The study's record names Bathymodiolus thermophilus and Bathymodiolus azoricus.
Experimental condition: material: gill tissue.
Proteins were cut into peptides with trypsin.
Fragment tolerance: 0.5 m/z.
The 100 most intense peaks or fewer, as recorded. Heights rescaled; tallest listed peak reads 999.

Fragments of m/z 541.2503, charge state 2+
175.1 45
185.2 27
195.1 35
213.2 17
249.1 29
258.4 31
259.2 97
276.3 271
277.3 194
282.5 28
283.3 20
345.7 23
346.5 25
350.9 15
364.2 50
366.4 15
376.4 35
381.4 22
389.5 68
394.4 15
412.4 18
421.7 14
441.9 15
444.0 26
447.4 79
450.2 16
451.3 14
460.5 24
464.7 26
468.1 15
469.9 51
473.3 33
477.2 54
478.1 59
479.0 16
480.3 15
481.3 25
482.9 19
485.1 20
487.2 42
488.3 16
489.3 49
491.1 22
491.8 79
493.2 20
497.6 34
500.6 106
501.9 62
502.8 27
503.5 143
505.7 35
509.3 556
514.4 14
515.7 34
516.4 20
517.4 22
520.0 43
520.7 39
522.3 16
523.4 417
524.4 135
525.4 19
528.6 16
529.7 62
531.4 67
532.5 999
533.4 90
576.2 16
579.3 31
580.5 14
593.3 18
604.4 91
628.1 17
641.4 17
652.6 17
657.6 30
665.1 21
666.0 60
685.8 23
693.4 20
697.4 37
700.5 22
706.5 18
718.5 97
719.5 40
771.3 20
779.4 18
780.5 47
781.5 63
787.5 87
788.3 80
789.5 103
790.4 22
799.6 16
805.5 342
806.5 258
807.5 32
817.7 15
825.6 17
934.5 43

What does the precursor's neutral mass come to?
From (m/z − 1.00728) × 2 we get 1080.486 Da.

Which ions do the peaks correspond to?
y2	276.3
y3	389.5
y4	503.5
y5	604.4
y6	718.5
y7	805.5
y8	934.5
b2	277.3
b3	364.2
b5	579.3
b7	806.5
y6-H2O	700.5
y7-H2O	787.5
b2-H2O	259.2
b7-NH3	789.5
a2	249.1
p-H2O++	532.5
b5 iso1	580.5
y6 iso1	719.5
b7-NH3 iso1	790.4
b7 iso1	807.5

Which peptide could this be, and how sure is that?
M(ox)ESNTNITR 0.99

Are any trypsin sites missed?
Missed cleavages: none.

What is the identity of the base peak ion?
m/z 532.5 is p-H2O++: the whole peptide after loss of water.

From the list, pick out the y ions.
y2, y3, y4, y5, y6, y7 and y8.